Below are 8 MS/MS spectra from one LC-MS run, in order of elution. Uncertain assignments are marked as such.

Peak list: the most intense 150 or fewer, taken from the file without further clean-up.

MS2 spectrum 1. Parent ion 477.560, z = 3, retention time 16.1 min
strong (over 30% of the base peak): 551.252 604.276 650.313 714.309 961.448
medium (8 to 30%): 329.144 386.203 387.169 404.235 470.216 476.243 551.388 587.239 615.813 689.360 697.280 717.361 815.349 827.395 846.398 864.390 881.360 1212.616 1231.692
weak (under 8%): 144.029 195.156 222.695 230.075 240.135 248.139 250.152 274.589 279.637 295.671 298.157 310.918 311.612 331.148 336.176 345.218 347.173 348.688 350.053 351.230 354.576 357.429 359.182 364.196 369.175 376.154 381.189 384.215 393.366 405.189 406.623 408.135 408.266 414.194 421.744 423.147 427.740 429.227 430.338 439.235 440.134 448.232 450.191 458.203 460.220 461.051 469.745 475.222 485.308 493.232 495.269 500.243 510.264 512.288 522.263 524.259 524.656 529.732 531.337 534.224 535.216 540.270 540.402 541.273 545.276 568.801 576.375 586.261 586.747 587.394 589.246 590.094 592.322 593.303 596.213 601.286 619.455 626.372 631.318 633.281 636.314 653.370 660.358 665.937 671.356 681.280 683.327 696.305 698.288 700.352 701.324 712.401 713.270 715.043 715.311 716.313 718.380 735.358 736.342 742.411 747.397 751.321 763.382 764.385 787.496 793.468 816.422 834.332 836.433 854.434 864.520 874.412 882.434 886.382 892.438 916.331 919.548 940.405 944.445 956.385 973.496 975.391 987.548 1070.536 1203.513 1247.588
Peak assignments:
551.25: y4
714.31: y5
827.40: y6
414.19: y6 2+
347.17: b3
604.28: b5
717.36: b6
359.18: b6 2+
386.20: y3-H2O
534.22: y4-NH3
650.31: y5-CH4SO
696.31: y5-H2O
697.28: y5-NH3
405.19: y6-H2O 2+
892.44: y7-CH4SO
470.22: y7-NH3 2+
458.20: b4-NH3
586.26: b5-H2O
587.24: b5-NH3
816.42: b7-CH4SO
248.14: a2
689.36: a6
329.14: internal-AQE
698.29: y5-NH3 M+1
715.31: y5 M+1
Peptide matches:
1) KM(ox)AQELYM(ox)EQK: 90%
Share of listed intensity explained: 43%
Observed mass: 1429.658 Da

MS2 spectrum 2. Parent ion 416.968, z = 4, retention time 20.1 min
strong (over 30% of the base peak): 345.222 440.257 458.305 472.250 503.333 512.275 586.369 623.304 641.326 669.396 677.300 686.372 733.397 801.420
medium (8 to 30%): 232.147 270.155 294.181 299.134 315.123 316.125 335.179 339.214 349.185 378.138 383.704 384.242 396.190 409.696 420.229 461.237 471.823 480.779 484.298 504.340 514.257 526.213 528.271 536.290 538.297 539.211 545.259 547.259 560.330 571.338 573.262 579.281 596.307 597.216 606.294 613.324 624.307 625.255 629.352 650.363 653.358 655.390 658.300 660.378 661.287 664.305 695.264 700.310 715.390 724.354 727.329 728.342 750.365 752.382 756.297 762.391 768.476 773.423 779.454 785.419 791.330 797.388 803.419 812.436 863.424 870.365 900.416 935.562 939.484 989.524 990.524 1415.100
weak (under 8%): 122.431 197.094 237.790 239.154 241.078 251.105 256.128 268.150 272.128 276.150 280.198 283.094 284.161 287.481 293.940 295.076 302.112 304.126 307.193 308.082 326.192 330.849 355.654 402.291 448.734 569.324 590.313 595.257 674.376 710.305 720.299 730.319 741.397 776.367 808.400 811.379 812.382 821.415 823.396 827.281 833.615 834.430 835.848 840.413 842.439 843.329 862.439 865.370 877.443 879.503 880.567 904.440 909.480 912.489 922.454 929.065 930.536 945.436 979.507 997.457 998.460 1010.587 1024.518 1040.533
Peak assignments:
503.33: y4
650.36: y5
797.39: y6
448.73: y7 2+
1024.52: y8
384.24: b3
641.33: b5
733.40: y6-CH4SO
752.38: b6-NH3
573.26: b9-NH3 2+
504.34: y4 M+1
Peptide matches:
1) QRVQEQVM(ox)M(ox)TVKR: 90%
Share of listed intensity explained: 14%
Observed mass: 1663.843 Da
Probably mixed in: AM(ox)TKDNNLLGR/3 at m/z 416.88, with y3 345.22, y4 458.31, b7 791.33, y7 801.42

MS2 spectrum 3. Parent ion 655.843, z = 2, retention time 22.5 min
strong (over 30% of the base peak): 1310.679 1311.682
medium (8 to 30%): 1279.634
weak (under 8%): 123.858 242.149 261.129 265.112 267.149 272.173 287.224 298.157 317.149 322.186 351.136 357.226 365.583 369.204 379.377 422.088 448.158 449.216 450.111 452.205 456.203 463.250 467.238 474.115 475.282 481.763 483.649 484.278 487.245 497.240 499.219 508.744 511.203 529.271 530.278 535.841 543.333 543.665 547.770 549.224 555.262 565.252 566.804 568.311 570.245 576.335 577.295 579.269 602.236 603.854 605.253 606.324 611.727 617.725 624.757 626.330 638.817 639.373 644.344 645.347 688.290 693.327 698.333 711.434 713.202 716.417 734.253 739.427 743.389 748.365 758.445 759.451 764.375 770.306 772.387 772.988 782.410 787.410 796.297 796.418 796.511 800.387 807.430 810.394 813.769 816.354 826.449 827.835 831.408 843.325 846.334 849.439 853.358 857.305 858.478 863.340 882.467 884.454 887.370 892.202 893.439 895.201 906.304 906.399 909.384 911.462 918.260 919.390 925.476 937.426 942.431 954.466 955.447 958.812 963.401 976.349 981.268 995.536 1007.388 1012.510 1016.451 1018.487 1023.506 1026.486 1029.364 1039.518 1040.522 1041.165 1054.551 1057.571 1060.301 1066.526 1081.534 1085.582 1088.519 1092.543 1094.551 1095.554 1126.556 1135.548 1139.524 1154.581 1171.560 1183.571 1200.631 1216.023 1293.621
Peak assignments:
272.17: y2
743.39: y6
800.39: y7
954.47: y9
357.23: b3
568.31: b6
1039.52: b10
1040.52: b10 M+1
Peptide matches:
1) SLRPGGDAREPR: 60%
Observed mass: 1309.671 Da

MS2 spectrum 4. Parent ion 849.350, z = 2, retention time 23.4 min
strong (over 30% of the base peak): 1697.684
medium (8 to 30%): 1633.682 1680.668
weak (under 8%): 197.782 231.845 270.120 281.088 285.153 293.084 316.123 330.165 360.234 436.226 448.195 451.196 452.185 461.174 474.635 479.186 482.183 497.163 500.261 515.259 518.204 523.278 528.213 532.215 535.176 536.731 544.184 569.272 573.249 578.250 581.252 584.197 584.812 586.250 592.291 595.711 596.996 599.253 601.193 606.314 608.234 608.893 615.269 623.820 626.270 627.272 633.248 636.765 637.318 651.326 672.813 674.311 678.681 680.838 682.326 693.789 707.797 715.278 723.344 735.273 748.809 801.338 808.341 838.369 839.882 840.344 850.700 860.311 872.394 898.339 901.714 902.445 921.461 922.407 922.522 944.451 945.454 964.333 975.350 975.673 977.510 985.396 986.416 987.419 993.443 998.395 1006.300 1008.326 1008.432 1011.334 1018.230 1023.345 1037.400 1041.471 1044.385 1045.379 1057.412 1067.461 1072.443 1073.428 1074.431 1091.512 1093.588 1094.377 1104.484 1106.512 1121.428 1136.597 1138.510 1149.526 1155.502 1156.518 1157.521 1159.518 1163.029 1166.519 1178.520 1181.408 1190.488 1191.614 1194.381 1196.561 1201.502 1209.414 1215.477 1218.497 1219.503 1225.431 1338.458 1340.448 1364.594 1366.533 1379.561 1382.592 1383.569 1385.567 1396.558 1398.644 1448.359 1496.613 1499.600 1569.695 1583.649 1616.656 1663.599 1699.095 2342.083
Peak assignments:
360.23: y3
723.34: y6
838.37: y7
985.40: y8
1072.44: y9
536.73: y9 2+
1219.50: y10
1382.59: y11
1496.61: y12
748.81: y12 2+
1583.65: y13
316.12: b3
479.19: b4
860.31: b7
975.35: b8
1209.41: b10
1338.46: b11
528.21: y9-NH3 2+
1155.50: y10-CH4SO
1201.50: y10-H2O
461.17: b4-H2O
608.23: b5-H2O
1044.39: b9-H2O
451.20: a4
840.34: prec-H2O 2+
1697.68: prec
1045.38: b9-H2O M+1
Peptide matches:
1) NSNYFSM(ox)DSM(ox)EGKR: 90%
Share of listed intensity explained: 61%
Observed mass: 1696.685 Da

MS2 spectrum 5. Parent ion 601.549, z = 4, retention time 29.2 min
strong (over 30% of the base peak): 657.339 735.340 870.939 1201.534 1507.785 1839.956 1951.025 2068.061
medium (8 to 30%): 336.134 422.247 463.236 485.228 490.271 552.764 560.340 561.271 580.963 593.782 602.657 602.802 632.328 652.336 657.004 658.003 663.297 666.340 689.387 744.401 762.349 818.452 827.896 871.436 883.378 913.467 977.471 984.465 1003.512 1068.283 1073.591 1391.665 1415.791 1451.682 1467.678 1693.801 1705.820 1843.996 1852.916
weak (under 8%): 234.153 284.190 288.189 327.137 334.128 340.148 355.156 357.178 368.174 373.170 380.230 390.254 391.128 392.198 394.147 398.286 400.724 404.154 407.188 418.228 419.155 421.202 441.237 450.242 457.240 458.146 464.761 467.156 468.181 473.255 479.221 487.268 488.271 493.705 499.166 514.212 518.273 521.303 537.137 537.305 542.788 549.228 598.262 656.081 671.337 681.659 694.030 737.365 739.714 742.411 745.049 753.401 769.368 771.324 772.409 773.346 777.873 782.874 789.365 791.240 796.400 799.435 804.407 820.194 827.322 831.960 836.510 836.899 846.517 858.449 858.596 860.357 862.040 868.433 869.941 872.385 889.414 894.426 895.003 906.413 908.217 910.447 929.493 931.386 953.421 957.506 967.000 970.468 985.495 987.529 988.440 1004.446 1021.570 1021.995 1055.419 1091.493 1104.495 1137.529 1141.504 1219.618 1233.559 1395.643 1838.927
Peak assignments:
560.34: y6
689.39: y7
473.26: y9 2+
1073.59: y10
537.31: y10 2+
666.34: y12 2+
870.94: y16 2+
580.96: y16 3+
1839.96: y17
657.00: y18 3+
2068.06: y19
663.30: b6
1201.53: b11
799.44: y8-H2O
657.34: y12-H2O 2+
1451.68: y13-NH3
357.18: internal-EGGI
373.17: internal-EVSG
871.44: y16 2+ M+1
Peptide matches:
1) DGYVEVSGKHEEKQQEGGIVSK: 90%
Share of listed intensity explained: 30%
Observed mass: 2402.167 Da

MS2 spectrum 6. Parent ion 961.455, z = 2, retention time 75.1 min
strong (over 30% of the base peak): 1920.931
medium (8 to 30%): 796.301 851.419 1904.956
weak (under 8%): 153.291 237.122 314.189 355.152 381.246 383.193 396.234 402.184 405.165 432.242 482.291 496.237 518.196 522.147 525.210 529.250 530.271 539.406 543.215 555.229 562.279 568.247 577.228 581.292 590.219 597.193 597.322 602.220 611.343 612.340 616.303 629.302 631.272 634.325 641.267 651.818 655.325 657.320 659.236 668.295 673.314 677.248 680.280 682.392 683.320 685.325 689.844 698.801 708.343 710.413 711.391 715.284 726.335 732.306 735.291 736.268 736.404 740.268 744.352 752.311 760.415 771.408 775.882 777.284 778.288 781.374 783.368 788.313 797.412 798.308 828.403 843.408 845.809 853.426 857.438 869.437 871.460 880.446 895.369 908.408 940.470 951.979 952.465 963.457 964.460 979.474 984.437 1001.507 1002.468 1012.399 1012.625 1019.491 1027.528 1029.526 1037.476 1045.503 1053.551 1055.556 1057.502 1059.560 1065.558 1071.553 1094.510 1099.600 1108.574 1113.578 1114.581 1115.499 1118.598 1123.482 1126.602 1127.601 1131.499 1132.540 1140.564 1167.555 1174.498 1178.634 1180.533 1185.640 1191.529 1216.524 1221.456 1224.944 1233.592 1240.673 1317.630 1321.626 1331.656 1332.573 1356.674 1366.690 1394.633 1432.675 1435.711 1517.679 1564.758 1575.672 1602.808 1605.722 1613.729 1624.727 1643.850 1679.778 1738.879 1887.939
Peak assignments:
796.30: y7
895.37: y8
381.25: b4
482.29: b5
611.34: b6
710.41: b7
1027.53: b10
1126.60: b11
405.17: y4-H2O
732.31: y7-CH4SO
778.29: y7-H2O
1108.57: b11-H2O
1127.60: b11 M+1
Peptide matches:
1) LAVPTEVSTEVPEM(ox)DTST: 60%
Observed mass: 1920.895 Da

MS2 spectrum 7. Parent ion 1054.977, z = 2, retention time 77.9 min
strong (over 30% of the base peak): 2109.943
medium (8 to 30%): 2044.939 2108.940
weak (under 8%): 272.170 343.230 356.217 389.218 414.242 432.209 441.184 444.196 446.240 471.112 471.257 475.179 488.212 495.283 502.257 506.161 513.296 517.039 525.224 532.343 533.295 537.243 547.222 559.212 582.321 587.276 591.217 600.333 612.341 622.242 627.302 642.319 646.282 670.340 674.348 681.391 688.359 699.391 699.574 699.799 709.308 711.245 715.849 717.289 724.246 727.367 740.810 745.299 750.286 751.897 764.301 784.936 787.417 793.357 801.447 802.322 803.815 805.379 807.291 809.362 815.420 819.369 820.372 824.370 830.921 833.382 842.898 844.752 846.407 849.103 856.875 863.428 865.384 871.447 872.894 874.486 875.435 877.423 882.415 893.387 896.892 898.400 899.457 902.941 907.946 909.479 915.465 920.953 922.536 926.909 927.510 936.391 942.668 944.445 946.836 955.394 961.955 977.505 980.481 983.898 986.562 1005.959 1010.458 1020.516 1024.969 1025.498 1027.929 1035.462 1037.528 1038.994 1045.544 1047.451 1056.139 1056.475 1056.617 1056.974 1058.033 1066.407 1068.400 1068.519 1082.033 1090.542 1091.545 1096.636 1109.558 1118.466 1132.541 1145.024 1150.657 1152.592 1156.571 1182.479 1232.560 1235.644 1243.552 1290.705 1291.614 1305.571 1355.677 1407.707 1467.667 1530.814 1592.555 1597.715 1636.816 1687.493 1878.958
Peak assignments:
272.17: y2
642.32: y6
805.38: y7
1182.48: y10
513.30: b5
600.33: b6
699.39: b7
927.51: b9
1467.67: b13
1010.46: y18-H2O 2+
495.28: b5-H2O
582.32: b6-H2O
681.39: b7-H2O
Peptide matches:
1) AVTQISVDLM(ox)DDYPASDPR: 60%
Observed mass: 2107.939 Da

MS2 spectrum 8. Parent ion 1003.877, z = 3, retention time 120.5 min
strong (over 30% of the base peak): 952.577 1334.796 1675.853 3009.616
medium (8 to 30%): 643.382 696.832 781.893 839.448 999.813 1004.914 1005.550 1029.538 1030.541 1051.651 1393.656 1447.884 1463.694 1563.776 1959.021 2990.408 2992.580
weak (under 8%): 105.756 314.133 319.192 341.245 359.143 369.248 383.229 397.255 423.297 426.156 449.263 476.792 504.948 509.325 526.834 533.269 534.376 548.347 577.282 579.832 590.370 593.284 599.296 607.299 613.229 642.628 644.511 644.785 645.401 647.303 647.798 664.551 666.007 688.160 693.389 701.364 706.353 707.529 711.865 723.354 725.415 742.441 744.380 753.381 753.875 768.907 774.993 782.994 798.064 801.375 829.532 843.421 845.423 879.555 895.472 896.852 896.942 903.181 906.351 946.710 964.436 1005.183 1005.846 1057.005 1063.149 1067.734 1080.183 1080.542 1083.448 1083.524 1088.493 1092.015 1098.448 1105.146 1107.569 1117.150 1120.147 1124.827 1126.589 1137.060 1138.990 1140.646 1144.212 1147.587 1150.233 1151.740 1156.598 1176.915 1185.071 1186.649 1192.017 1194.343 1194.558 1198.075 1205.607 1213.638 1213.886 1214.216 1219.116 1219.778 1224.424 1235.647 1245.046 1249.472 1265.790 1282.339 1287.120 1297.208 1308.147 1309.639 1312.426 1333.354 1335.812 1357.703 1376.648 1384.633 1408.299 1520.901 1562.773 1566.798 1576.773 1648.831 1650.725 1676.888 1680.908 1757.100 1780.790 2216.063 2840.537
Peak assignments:
643.38: y7
742.44: y8
952.58: y10
476.79: y10 2+
1051.65: y11
1334.80: y14
1447.88: y15
1757.10: y18
1105.15: y22 2+
801.38: b7
1463.69: b13
1562.77: b14
781.89: b14 2+
1675.85: b15
1959.02: b18
1029.54: b19 2+
725.42: y8-NH3
723.35: b13-H2O 2+
383.23: internal-PSVV
423.30: internal-PIVL
Peptide matches:
1) GIPM(ox)EKEPEPEPIVLPSVVPLVPAGTVAK: 90%
Share of listed intensity explained: 34%
Observed mass: 3008.609 Da

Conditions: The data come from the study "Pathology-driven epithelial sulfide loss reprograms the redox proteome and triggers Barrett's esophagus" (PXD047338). Sample: Homo sapiens. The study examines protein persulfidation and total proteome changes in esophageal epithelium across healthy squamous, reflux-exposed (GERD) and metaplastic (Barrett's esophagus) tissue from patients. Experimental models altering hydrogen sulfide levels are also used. Experimental condition: material: esophageal biopsy. The peptides come from proteins digested with trypsin. Recorded on timsTOF Pro 2.